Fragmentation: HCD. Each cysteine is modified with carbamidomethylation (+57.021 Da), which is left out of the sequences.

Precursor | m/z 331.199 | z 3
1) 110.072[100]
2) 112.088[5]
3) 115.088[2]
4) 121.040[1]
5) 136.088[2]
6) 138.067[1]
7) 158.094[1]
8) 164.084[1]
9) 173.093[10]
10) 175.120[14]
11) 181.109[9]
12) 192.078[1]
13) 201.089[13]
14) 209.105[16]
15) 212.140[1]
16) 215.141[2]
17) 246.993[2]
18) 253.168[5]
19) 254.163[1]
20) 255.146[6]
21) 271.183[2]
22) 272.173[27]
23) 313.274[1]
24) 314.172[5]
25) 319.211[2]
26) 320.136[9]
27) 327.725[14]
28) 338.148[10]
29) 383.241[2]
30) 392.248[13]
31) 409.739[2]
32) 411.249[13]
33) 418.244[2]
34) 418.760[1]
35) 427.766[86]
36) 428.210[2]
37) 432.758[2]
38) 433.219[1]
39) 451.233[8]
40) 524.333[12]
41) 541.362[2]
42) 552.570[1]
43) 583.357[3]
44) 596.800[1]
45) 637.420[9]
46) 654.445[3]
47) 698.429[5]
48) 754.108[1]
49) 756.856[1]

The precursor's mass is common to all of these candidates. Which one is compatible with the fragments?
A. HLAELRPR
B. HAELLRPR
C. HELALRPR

HAELLRPR, labeled B. Per candidate, the matched b and y ions number 6 for A, 11 for B and 6 for C.

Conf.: near certain, 99%
Assignments:
110.07,Imm-H
112.09,Imm-R-NH3
158.09,y1-NH3
173.09,int AE-CO
175.12,y1
181.11,a2
201.09,int AE
209.11,b2
254.16,y2-H2O
255.15,y2-NH3
271.18,y4++
272.17,y2
314.17,int AEL
319.21,y5-NH3++
320.14,b3-H2O
327.73,y5++
338.15,b3
383.24,y6-H2O++
392.25,y6++
411.25,y3-NH3
418.76,y7-H2O++
427.77,y7++
433.22,b4-H2O
451.23,b4
524.33,y4-NH3
541.36,y4
637.42,y5-NH3
654.45,y5